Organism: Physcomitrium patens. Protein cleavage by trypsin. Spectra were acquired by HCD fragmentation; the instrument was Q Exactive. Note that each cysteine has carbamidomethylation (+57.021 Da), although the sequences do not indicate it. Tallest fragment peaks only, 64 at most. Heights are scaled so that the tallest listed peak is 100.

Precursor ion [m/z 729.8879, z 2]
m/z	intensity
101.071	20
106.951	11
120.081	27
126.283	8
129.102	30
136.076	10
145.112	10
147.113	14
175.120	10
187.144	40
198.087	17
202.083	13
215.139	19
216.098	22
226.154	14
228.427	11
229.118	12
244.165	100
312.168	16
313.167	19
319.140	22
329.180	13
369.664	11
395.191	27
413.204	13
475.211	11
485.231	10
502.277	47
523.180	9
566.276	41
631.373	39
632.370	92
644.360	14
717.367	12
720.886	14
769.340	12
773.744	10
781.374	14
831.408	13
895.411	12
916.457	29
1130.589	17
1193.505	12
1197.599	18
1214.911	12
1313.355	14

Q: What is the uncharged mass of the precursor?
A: The neutral mass is 1457.761 Da, from (m/z − 1.00728) × 2.

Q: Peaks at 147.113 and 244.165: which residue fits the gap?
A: Observed 97.052, residue mass 97.053, matched to proline (P).

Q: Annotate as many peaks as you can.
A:
y1 +K	147.113
y2 +P	244.165
y8	916.457
y10 +TL	1130.589
b2 +QS	216.098
b3 +I	329.180
b6 +TLT	644.360
y1-H2O	129.102
y2-H2O	226.154
b2-H2O	198.087
b4-NH3	413.204
b11-H2O	1197.599
a1	101.071
p-H2O++	720.886

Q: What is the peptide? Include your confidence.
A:
* QSITLTVEEVDPK - almost certain

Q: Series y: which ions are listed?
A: y1, y2, y8 and y10.

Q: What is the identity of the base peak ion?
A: The peak at m/z 244.165 comes from y2, that is, the last 2 residues (PK), charge 1+.